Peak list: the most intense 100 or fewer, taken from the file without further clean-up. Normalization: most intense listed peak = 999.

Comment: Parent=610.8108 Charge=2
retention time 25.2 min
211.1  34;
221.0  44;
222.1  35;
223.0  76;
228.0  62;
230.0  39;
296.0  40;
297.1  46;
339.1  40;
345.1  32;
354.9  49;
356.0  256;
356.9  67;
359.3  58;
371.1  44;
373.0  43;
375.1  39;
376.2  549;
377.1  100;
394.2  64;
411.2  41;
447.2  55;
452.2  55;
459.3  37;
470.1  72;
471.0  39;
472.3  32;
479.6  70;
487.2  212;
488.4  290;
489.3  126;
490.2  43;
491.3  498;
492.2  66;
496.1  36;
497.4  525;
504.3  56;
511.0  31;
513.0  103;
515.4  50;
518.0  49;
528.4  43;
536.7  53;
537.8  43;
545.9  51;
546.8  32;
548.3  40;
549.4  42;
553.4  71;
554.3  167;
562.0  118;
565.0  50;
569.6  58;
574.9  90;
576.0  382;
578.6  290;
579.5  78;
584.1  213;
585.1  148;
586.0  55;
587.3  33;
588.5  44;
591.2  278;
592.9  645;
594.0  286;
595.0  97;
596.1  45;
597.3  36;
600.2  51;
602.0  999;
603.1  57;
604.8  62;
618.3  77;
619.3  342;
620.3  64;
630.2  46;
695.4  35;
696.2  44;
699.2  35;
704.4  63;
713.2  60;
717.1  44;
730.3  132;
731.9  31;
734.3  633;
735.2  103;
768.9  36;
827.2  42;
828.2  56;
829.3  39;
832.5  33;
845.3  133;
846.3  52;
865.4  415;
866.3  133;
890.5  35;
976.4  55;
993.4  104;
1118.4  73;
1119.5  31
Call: LNQMDQDK(tmt)
Probability: 99%
Modified residues: a TMT 6/10/11-plex tag on K8
Elemental formula: C47[13C]4H86N13[15N]O18S
Theoretical neutral mass: 1219.6070 Da
Precursor mass error: +0.1 ppm
Explained intensity: 53%
Bond coverage: 7 of 7
Source protein: DNA replication licensing factor MCM2 (MCM2, P49736)
Residues: 735-742
Peak assignments:
m/z 211.1: b2-NH3+
m/z 228.0: b2+
m/z 339.1: b3-NH3+
m/z 356.0: b3+
m/z 356.9: b3+ M+1
m/z 376.2: y1+
m/z 377.1: y1+ M+1
m/z 470.1: b4-NH3+
m/z 487.2: b4+
m/z 488.4: y6-H2O++
m/z 491.3: y2+
m/z 492.2: y2+ M+1
m/z 497.4: y6++
m/z 554.3: y7++
m/z 602.0: prec-H2O++
m/z 619.3: y3+
m/z 620.3: y3+ M+1
m/z 713.2: b6-NH3+
m/z 730.3: b6+
m/z 734.3: y4+
m/z 735.2: y4+ M+1
m/z 827.2: b7-H2O+
m/z 845.3: b7+
m/z 846.3: b7+ M+1
m/z 865.4: y5+
m/z 866.3: y5+ M+1
m/z 976.4: y6-NH3+
m/z 993.4: y6+

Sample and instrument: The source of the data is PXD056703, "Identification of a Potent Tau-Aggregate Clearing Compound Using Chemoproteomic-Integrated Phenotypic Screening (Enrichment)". The biological material was derived from Homo sapiens. Proteins were digested with trypsin. Instrument and fragmentation method: Orbitrap Fusion Lumos, CID. Fragments were measured at unit resolution, so match them within 0.5 m/z.